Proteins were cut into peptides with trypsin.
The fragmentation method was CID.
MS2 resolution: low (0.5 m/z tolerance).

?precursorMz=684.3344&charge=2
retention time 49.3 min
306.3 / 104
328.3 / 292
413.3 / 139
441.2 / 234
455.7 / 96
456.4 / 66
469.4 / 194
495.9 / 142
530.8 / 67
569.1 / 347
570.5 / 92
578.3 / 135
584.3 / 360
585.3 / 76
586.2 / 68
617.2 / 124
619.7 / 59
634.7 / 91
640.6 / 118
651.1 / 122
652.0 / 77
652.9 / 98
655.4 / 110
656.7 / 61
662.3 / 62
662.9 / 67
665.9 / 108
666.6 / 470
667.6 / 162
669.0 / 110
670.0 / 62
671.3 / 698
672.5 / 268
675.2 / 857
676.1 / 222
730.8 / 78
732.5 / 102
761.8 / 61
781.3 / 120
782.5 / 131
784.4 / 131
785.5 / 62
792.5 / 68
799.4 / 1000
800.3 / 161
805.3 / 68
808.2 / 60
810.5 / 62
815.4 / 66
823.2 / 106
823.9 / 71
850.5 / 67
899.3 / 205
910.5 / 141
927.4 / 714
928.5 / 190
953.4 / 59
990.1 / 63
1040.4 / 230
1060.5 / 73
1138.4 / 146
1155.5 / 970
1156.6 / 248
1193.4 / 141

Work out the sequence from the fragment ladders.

With a charge of 2+, the precursor at m/z 684.3344 amounts to 1366.654 Da as a neutral molecule.

Stepping through the y ions from the C-terminus, beginning from water plus a proton (19.018):
y2 306.3: +287.3 = a gap, perhaps M + R, or T + W
y3 469.4: +163.1 = Y
y4 584.3: +114.9 = D
y5 671.3: +87.0 = S
y6 799.4: +128.1 = K/Q
y7 927.4: +128.0 = K/Q
y8 1040.4: +113.0 = L/I
y9 1155.5: +115.1 = D
Last y -> MH+ (whole peptide): 212.2 = a gap, perhaps D + P, or L/I + V

From the N-terminus, the b series, with one proton (1.007) as its origin:
b? 328.3: +327.3 = a gap, not read here
b? 441.2: +112.9 = L/I
b? 569.1: +127.9 = K/Q
b? 784.4: +215.3 = a gap, perhaps K/Q + S, or N + T
b? 899.3: +114.9 = D
b? 1193.4: +294.1 = a gap, perhaps F + F, or F + M(+15.99), or M + Y, or M(+15.99) + M(+15.99)
Interval from the last b ion to the full peptide (MH+ less H2O): 156.3 = R

Across the two ladders, b 1193.4 to the complement of y 306.3: 131.0 = M

These singly charged ions give only part of the sequence: {212.2}DL(K/Q)(K/Q)SDYMR. L = Leu or Ile.

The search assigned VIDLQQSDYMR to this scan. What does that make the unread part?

- VI: calculated 212.152, observed 212.2
Total: 1366.655 Da calculated, 1366.654 Da from the precursor.

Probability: 99%
Ion assignments: y_2 +MR (306.3), y_3 +Y (469.4), y_4 +D (584.3), y_5 +S (671.3), y_6 +Q (799.4), y_7 +Q (927.4), y_8 +L (1040.4), y_9 +D (1155.5), y_9²⁺ (578.3), b_3 +VID (328.3), b_4 +L (441.2), b_5 +Q (569.1), b_7 +QS (784.4), b_8 +D (899.3), b_10 +YM (1193.4), y_6-H2O (781.3), y_9-NH3 (1138.4), a_4 (413.3), precursor-H2O²⁺ (675.2), y_4 isotope (585.3), y_5 isotope (672.5), b_7 isotope (785.5), y_6 isotope (800.3), y_7 isotope (928.5), y_9 isotope (1156.6)